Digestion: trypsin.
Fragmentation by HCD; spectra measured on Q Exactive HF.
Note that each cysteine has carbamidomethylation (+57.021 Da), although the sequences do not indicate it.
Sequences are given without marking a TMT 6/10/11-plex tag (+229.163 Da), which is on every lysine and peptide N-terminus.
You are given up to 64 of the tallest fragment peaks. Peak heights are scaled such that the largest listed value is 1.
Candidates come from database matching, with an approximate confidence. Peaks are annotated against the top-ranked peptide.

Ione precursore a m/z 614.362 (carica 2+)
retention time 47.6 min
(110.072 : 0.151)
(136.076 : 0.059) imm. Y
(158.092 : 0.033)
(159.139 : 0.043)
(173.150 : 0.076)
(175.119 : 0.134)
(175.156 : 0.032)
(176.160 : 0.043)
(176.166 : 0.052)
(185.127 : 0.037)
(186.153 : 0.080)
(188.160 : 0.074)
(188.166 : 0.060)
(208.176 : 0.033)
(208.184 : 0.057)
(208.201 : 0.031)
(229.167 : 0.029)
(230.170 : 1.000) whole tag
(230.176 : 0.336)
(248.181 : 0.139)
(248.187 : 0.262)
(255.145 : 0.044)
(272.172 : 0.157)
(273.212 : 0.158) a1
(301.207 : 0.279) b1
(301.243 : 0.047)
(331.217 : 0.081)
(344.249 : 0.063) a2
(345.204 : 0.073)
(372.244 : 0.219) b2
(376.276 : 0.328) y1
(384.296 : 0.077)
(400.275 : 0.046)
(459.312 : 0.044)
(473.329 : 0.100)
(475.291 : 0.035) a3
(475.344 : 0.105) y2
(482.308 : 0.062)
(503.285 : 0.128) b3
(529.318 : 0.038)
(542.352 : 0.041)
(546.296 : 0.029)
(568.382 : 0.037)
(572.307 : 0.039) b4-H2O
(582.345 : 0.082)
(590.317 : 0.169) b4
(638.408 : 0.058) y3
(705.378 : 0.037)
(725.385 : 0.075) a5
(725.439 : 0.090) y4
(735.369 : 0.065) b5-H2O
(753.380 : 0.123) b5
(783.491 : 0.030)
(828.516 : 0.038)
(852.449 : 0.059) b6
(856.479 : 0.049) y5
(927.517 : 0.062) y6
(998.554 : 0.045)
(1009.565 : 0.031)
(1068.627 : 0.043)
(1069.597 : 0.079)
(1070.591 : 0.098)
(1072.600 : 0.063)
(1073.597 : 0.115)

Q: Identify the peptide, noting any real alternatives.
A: AAMSYVK - 99%

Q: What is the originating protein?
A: Isoform 2 of Cohesin subunit SA-2 (STAG2, Q8N3U4-2), residues 1178 to 1184.